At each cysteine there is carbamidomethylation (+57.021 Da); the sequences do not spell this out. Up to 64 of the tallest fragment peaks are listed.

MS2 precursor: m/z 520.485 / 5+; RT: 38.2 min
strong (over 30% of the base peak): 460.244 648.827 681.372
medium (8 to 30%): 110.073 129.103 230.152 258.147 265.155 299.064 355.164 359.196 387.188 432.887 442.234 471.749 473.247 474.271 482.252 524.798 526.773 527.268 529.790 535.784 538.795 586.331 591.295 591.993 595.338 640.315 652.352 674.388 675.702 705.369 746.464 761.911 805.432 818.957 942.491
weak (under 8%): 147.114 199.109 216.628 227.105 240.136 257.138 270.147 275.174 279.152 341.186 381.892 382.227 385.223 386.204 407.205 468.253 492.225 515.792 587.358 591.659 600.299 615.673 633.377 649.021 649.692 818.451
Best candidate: TKETPPTAHLILPEQHMSLAQQK, probability 99%
Matched intensity: 85%
Cleavages seen: 19 of 22
Source protein: Ankyrin repeat and KH domain-containing protein 1 (ANKHD1, Q8IWZ3)
Species: Homo sapiens
Stretches of unproven order: T1-K2, T7-A8, A20-Q21
Ions assigned: 648.827 (y11(2+)), 681.372 (y18(3+)), 460.244 (b4), 129.103 (y1-H2O), 674.388 (y6), 538.795 (b10(2+)), 110.073 (immonium H), 705.369 (y12(2+)), 805.432 (y7), 529.790 (b10-H2O(2+)), 595.338 (b11(2+)), 432.887 (y11(3+)), 482.252 (b9(2+)), 230.152 (b2), 474.271 (y4), 527.268 (y9-NH3(2+)), 586.331 (b11-H2O(2+)), 473.247 (b9-H2O(2+)), 591.993 (y15(3+) 13C), 942.491 (y8), 258.147 (y2-NH3), 640.315 (y11-NH3(2+)), 471.749 (y8(2+)), 526.773 (y9-H2O(2+)), 442.234 (b4-H2O), 761.911 (y13(2+)), 355.164 (int PEQ), 591.295 (y10-H2O(2+)), 535.784 (y9(2+)), 359.196 (b3), 818.957 (y14(2+) 13C), 649.021 (y17(3+)), 386.204 (y3-NH3), 633.377 (int PTAHLI), 385.223 (y3-H2O), 818.451 (y14(2+)), 227.105 (int PE), 587.358 (y5), 270.147 (b5-H2O(2+)), 591.659 (y15(3+)), 279.152 (b5(2+)), 600.299 (y10(2+)), 275.174 (y2), 341.186 (b3-H2O), 147.114 (y1), 407.205 (int PTAH), 199.109 (int TP), 492.225 (int PEQH)

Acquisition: Sample from Homo sapiens. Digested with trypsin. Precursors were fragmented using HCD.